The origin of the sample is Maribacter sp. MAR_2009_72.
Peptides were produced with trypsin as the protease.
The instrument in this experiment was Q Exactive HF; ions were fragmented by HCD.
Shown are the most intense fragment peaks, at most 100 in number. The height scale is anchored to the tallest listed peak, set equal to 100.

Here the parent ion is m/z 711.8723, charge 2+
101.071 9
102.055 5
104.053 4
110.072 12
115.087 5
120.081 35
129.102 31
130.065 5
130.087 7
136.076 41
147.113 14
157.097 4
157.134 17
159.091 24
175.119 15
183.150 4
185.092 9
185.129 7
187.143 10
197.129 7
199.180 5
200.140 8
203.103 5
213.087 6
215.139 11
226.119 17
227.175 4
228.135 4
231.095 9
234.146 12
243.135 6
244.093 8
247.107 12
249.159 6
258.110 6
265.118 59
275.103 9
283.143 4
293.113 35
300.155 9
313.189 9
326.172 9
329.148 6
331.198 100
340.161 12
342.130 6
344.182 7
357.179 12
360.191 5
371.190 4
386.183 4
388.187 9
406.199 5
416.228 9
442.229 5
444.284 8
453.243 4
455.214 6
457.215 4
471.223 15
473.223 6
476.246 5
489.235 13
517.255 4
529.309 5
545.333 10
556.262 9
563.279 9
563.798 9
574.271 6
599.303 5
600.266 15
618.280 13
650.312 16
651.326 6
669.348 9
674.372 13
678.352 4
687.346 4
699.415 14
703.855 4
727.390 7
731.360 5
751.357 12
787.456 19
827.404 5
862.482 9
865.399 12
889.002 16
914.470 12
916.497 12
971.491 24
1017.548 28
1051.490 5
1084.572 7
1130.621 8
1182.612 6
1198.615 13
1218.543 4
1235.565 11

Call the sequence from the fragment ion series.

Neutral precursor mass: 1421.730 Da, from m/z 711.8723 at charge 2+.

y ions read from the C-terminal end; the starting point is water plus a proton (19.018):
y1 147.113: +128.095 = K
y2 234.146: +87.033 = S
y3 331.198: +97.052 = P
y4 444.284: +113.086 = L/I
y5 545.333: +101.049 = T
y6 674.372: +129.039 = E
y7 787.456: +113.084 = L/I
y8 916.497: +129.041 = E
y9 1017.548: +101.051 = T
y10 1130.621: +113.073 = L/I
Gap from the last y ion to MH+: 292.12 = a gap consistent with E + Y

b ions: N-terminus first, starting mass one proton (1.007):
b2 293.113: +292.106 = a gap consistent with E + Y
b3 406.199: +113.086 = L/I

Reading, N- to C-terminus: [292.106]LTELETLPSK (unresolved stretches are given as masses). Mass does not tell L from I, so L stands for either.

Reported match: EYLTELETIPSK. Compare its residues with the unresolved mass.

EY weighs 292.106, for the gap of 292.106.
The peptide's calculated mass is 1421.729 Da.

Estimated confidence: very high
Peaks accounted for: 102.055 a1, 129.102 y1-H2O, 130.087 y1-NH3, 136.076 Imm-Y, 147.113 y1, 234.146 y2, 265.118 a2, 275.103 b2-H2O, 293.113 b2, 313.189 y3-H2O, 326.172 int. LTE-H2O, 331.198 y3, 344.182 int. LTE, 388.187 b3-H2O, 406.199 b3, 444.284 y4, 473.223 int. TELE, 489.235 b4-H2O, 545.333 y5, 618.280 b5-H2O, 674.372 y6, 731.360 b6-H2O, 787.456 y7, 916.497 y8, 1017.548 y9, 1130.621 y10
Probable co-eluting peptide: AIDAAWQAAPSWNTSSATER (3+), giving 175.119 y1, 185.129 b2, 300.155 b3, 371.190 b4, 442.229 b5, 476.246 y4, 563.279 y5, 650.312 y6, 751.357 y7, 827.404 b8, 865.399 y8, 1235.565 y11